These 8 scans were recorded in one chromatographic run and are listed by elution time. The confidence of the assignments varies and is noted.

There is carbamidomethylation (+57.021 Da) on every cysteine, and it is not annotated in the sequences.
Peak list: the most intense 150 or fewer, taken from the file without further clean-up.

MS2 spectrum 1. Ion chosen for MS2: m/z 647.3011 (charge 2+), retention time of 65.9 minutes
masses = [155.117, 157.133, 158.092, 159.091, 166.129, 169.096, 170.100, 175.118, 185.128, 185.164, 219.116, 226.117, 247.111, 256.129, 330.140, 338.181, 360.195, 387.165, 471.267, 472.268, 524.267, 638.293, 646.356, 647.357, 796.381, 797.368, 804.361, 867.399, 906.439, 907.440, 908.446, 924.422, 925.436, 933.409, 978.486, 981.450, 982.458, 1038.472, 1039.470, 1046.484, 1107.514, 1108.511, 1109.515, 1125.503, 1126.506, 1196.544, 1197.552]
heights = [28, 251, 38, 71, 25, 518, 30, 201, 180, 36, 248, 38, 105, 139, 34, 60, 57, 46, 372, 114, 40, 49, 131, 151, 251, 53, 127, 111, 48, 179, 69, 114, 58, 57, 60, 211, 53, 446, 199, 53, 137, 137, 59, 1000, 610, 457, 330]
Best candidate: PASGGGAGSQWYR - 0.90
Intensity explained: 60%; Bonds covered: 8 of 12
Assigned peaks:
1125.503: y_11
1126.506: y_11 iso1
169.096: b_2
1196.544: y_12
1038.472: y_10
1197.552: y_12 iso1
981.450: y_9
175.118: y_1
1039.470: y_10 iso1
256.129: b_3
924.422: y_8
867.399: y_7
159.091: imm W
338.181: y_2
982.458: y_9 iso1
638.293: p-H2O 2+
158.092: y_1-NH3
170.100: b_2 iso1

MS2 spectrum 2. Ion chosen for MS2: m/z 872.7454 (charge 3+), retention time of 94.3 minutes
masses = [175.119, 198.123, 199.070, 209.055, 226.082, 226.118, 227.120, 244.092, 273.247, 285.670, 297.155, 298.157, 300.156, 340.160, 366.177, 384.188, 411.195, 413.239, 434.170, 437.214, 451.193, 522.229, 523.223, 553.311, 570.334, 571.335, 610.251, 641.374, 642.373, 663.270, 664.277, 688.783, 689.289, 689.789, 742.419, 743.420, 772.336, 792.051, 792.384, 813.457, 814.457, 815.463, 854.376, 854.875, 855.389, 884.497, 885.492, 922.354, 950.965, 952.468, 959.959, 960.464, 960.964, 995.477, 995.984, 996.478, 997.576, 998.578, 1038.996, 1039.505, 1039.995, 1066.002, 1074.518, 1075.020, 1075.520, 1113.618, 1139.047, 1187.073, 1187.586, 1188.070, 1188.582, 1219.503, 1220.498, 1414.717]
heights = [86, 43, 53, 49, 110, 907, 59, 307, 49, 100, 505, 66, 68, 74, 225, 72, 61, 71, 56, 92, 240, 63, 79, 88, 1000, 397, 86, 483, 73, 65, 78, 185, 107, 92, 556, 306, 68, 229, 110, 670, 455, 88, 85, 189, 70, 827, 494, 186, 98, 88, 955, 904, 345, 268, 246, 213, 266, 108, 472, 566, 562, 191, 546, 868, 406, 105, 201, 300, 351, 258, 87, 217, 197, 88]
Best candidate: ENPQASAPQAADSSQDLAATAPGQLR with a sodium ion in place of a proton (+21.982 Da) (unlocalised) - 0.90
Assigned peaks:
570.334: y_5
959.959: y_19 2+
226.118: int(PQ)
960.464: y_19 2+ iso1
1075.020: y_22 2+ iso1
884.497: y_9
813.457: y_8
1039.505: y_21 2+ iso1
742.419: y_7
1074.518: y_22 2+
297.155: int(PQA)
885.492: y_9 iso1
641.374: y_6
1038.996: y_21 2+
814.457: y_8 iso1
1075.520: y_22 2+ iso2
571.335: y_5 iso1
960.964: y_19 2+ iso2
244.092: b_2
743.420: y_7 iso1
1187.073: y_24 2+
995.477: y_20 2+
997.576: y_10
995.984: y_20 2+ iso1
451.193: b_4-H2O
996.478: y_20 2+ iso2
1066.002: y_22-NH3 2+
226.082: b_2-H2O
998.578: y_10 iso1
285.670: y_5 2+
950.965: y_19-H2O 2+
1414.717: y_14
553.311: y_5-NH3
815.463: y_8 iso2
175.119: y_1
610.251: b_6-NH3
340.160: int(NPQ)
642.373: y_6 iso1
384.188: int(PQAS)
300.156: int(DLA)
298.157: int(PQA) iso1
522.229: b_5-H2O
411.195: int(NPQA)
227.120: int(PQ) iso1
209.055: int(AD[Cation:Na])
198.123: int(PQ-CO)

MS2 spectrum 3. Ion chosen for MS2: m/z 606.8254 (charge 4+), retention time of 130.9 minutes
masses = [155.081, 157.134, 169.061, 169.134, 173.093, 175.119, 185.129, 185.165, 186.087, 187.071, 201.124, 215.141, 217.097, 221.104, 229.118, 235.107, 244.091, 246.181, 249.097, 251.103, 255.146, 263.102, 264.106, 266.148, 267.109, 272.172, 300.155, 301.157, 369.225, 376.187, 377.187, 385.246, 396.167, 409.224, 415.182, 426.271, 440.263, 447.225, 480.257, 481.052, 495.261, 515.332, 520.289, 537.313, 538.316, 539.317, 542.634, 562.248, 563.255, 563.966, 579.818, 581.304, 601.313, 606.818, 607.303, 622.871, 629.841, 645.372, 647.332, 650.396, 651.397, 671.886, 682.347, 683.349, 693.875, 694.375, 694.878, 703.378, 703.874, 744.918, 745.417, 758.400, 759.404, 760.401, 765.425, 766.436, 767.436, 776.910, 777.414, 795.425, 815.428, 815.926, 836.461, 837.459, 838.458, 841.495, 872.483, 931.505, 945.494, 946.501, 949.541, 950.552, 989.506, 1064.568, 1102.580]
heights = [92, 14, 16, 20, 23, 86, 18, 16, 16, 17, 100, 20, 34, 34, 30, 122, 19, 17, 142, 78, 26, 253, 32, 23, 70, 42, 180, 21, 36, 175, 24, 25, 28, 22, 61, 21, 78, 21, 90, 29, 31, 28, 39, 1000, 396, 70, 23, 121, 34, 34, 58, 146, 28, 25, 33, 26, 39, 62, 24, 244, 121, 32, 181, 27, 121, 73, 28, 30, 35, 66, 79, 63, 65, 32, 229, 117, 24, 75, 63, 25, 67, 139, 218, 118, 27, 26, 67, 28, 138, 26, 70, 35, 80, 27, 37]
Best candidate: LEGQRPLHGIGIDENITTASFR - 0.90
Intensity explained: 20%; Bonds covered: 12 of 21
Assigned peaks:
682.347: y_6
300.155: b_3
581.304: y_5
815.926: y_15 2+
693.875: b_13 2+
480.257: y_4
175.119: y_1
694.375: b_13 2+ iso1
815.428: b_15 2+
758.400: b_14 2+
415.182: int(GIDE)
579.818: b_11 2+
931.505: b_8
694.878: b_13 2+ iso2
683.349: y_6 iso1
795.425: y_7
606.818: p 4+
409.224: y_3
301.157: b_3 iso1
215.141: a_2

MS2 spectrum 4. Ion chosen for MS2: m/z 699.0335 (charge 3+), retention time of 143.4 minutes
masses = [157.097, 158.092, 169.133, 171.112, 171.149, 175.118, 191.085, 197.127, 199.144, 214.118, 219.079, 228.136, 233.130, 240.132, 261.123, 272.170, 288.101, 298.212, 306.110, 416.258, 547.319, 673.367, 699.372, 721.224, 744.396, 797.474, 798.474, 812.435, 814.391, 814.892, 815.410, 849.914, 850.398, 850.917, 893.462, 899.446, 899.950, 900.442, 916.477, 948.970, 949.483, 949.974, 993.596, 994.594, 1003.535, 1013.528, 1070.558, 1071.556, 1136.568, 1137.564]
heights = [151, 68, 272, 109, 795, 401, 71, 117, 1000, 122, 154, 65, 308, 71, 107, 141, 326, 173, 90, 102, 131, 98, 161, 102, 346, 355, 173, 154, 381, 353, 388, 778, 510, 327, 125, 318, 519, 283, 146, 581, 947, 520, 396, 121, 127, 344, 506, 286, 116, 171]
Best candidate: VVVVAGFQGVDGNGNITTLGR and a sodium ion in place of a proton (+21.982 Da), position not fixed by the fragments - 0.40
Assigned peaks:
199.144: b_2
171.149: a_2
849.914: y_17 2+
948.970: y_19 2+
899.950: y_18 2+ iso1
175.118: y_1
814.391: y_16 2+
814.892: y_16 2+ iso1
899.446: y_18 2+
298.212: b_3
547.319: y_5
158.092: y_1-NH3
228.136: int(VAG)

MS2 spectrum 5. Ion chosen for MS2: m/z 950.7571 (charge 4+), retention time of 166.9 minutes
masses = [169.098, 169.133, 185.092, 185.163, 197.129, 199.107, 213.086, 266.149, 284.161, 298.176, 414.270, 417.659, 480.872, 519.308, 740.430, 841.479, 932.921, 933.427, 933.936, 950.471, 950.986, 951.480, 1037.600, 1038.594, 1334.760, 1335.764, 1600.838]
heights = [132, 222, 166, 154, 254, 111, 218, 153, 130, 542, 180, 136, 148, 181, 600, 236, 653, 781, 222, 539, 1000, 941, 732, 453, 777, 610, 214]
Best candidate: LVVDLYDQGADLTPDVPATPTPSVPVTPVTPTQPVAK selected as M+1 - 0.60
Assigned peaks:
1334.760: y_13
1037.600: y_10
1335.764: y_13 iso1
740.430: y_7
298.176: int(PVT)
197.129: int(VP)
841.479: y_8
169.133: int(VP-CO)
213.086: int(PD)
519.308: y_10 2+
414.270: y_4
185.092: int(PS)
185.163: a_2
266.149: int(PSV-H2O)
169.098: int(PA)
284.161: int(PSV)
199.107: int(TP)

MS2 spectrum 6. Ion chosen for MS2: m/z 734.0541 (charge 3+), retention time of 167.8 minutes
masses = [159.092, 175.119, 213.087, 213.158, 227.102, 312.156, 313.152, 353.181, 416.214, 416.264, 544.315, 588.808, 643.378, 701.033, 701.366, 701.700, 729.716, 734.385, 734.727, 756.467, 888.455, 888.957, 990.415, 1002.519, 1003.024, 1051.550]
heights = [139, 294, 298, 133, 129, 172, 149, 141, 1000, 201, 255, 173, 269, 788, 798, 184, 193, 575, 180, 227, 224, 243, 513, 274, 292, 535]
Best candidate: VPDIGNGEGEVIELLVKPGDK with a sodium ion in place of a proton (+21.982 Da); the site is not settled - 0.40
Assigned peaks:
416.214: y_4
701.366: y_20 3+ iso1
701.033: y_20 3+
990.415: b_10
213.087: int(PD)
1003.024: y_19 2+ iso1
1002.519: y_19 2+
643.378: y_6
544.315: y_5
888.957: y_17 2+ iso1
756.467: y_7
888.455: y_17 2+
701.700: y_20 3+ iso2
312.156: b_3
213.158: int(VI)

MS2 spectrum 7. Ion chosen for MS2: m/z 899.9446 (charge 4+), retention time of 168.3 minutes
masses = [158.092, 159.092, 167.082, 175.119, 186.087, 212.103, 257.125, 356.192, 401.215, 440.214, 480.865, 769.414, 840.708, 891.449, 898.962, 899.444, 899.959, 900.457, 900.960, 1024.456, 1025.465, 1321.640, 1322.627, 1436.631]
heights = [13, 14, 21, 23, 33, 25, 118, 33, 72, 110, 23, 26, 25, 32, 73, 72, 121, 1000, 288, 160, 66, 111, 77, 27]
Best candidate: NAAVLAQAQVFHLDGSVNPNLDPSLPQSYAGMDR selected as M+1 - 0.55
Assigned peaks:
1024.456: y_9
257.125: b_3
1321.640: y_12
440.214: int(PNLD)
1025.465: y_9 iso1
186.087: b_2
356.192: b_4
1436.631: y_13
212.103: int(NP)
175.119: y_1
158.092: a_2

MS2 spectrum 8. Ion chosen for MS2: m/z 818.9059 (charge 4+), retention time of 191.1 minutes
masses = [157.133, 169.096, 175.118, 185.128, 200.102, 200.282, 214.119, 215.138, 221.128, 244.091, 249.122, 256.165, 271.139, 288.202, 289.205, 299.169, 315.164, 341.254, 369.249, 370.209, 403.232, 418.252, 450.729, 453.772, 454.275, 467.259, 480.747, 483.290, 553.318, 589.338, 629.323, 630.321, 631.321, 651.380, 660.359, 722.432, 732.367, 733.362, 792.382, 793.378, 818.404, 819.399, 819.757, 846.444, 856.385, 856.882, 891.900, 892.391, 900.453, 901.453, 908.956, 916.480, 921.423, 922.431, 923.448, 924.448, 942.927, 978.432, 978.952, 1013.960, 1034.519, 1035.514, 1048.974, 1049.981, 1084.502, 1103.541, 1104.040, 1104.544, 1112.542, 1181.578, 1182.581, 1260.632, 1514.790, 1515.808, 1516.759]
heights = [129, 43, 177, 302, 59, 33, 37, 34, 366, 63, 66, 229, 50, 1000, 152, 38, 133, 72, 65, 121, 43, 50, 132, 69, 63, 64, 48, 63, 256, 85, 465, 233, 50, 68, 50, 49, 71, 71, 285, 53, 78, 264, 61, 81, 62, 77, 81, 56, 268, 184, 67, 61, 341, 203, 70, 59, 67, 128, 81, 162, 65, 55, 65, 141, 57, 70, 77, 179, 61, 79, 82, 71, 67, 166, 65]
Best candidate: no reliable match

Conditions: The sample is from Pseudomonas aeruginosa PAO1. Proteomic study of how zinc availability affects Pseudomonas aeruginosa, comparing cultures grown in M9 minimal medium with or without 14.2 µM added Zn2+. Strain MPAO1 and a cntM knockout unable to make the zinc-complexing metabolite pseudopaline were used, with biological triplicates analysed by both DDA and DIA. Sample details: material: cells; medium: M9 minimal medium; time: 16 h (mid-log phase). The proteins had been digested by trypsin. Recorded on Q Exactive.